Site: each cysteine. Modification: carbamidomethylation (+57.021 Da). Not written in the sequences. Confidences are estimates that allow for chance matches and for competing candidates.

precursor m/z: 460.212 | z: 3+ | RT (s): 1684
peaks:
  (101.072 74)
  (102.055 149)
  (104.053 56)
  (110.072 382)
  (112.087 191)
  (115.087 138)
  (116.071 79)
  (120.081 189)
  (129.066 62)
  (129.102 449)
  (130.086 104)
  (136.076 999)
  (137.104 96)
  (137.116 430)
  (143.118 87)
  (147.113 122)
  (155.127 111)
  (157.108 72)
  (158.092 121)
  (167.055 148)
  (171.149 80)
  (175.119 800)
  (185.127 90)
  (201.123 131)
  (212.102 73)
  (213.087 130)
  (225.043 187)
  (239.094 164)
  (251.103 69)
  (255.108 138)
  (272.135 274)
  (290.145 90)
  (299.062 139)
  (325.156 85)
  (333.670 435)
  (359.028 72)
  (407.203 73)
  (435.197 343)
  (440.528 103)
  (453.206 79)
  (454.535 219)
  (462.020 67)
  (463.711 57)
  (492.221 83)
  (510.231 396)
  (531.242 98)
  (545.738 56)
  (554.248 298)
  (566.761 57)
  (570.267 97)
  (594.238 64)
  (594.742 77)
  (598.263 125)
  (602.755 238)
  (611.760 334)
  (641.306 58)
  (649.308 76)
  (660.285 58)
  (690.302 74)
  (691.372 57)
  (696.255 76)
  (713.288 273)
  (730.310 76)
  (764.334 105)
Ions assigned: y1 +R 175.119; y2 +D 290.145; y3 +Y 453.206; y4 +G 510.231; y5++ +R 333.670; y8++ +YYD 554.248; y9++ +D 611.760; b2 +RD 272.135; b3 +Y 435.197; b4 +Y 598.263; b5 +D 713.288; b7++ +RG 463.711; b9++ +YD 602.755; y1-H2O 157.108; y1-NH3 158.092; y4-H2O 492.221; y5-NH3 649.308; y5-NH3++ 325.156; y6-NH3 764.334; y8-NH3++ 545.738; b2-NH3 255.108; b5-NH3 696.255; b9-NH3++ 594.238; a3 407.203; a4 570.267; precursor-NH3+++ 454.535; imm R-NH3 112.087; imm Y 136.076; b9-NH3++ iso1 594.742
Call: RDYYDRGYDR 99%
Modified residues: none
Elemental formula: C59H83N19O20
Intensity explained: 58%
Bonds covered: 9 of 9
Protein match: Transformer-2 protein homolog beta (TRA2B, P62995)
Protein positions: 219-228
Stretches of unproven order: none

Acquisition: The specimen is from Homo sapiens. Sample conditions: material: breast tumour tissue (FFPE) spiked with super-SILAC mix. The proteins had been digested by trypsin. Spectra were acquired by HCD fragmentation.